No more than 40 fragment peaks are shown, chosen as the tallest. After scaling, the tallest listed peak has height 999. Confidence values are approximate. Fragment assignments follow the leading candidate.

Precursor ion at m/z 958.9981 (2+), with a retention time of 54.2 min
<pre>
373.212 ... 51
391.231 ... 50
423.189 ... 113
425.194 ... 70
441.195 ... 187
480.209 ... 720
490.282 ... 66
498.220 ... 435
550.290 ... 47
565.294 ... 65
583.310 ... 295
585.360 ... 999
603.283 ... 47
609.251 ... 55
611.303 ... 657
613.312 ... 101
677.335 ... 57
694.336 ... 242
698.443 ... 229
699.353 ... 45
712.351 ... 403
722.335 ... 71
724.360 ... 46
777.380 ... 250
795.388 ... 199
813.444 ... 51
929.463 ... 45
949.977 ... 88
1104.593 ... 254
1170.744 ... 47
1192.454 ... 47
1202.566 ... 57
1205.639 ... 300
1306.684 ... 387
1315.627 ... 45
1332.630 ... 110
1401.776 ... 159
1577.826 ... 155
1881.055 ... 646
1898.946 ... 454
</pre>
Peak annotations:
585.360	y5
698.443	y6 +L
1104.593	y9 +YDQ
1205.639	y10 +T
1306.684	y11 +T
1577.826	y14 +TGL
441.195	b4
498.220	b5 +G
611.303	b6 +L
712.351	b7 +T
1332.630	b12
423.189	b4-H2O
480.209	b5-H2O
694.336	b7-H2O
795.388	b8-H2O
583.310	a6
Interpretation: (pyro)-QDLTGLTTYDQLPVELK
Assignment confidence: confident, 99%
Modified residues: cyclisation to pyroglutamate on the N-terminus; Formula: C86H137N19O30; Calculated monoisotopic mass: 1915.9779 Da; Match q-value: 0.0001; Source protein: Adenylosuccinate synthetase (purA, A5FHR3); Order taken from the database: Q1-L3, Y9-Q11, P13-K17

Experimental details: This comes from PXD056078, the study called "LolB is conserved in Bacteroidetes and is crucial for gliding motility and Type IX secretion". The sample was obtained from Flavobacterium johnsoniae. Digestion of the proteins employed trypsin. Spectrometer: timsTOF Pro.